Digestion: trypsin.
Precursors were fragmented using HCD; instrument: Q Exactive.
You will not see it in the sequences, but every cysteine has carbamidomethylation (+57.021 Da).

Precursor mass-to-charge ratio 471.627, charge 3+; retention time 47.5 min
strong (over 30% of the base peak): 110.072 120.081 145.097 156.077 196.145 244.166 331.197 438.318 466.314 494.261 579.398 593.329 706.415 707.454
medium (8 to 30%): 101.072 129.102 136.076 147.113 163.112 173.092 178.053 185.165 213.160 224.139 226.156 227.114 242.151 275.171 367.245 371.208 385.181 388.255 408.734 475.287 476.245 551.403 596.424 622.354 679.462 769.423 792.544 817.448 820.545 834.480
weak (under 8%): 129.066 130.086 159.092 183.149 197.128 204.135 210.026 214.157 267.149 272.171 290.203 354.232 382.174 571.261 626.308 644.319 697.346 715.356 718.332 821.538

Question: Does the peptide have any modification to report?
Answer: No, there is none to report.

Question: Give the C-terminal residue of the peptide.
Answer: It is lysine (K).

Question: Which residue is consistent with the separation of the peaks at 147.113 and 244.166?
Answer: Gap: 97.053 | Match: proline (P) | Residue mass: 97.053

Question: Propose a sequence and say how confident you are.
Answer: RPLVLQLVYSPK - almost certain

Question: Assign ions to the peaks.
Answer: 101.072 -> immonium Q | 129.102 -> y1-18 | 130.086 -> y1-17 | 136.076 -> immonium Y | 147.113 -> y1 | 185.165 -> LV-28 internal | 213.160 -> LV internal | 214.157 -> LQ-28 internal | 226.156 -> y2-18 | 242.151 -> LQ internal | 244.166 -> y2 | 290.203 -> b5^2 | 331.197 -> y3 | 354.232 -> b6^2 | 367.245 -> b3 | 408.734 -> y7-18^2 | 438.318 -> a4 | 466.314 -> b4 | 494.261 -> y4 | 551.403 -> a5 | 579.398 -> b5 | 593.329 -> y5 | 679.462 -> a6 | 706.415 -> y6 | 707.454 -> b6 | 792.544 -> a7 | 817.448 -> y7-17 | 820.545 -> b7 | 834.480 -> y7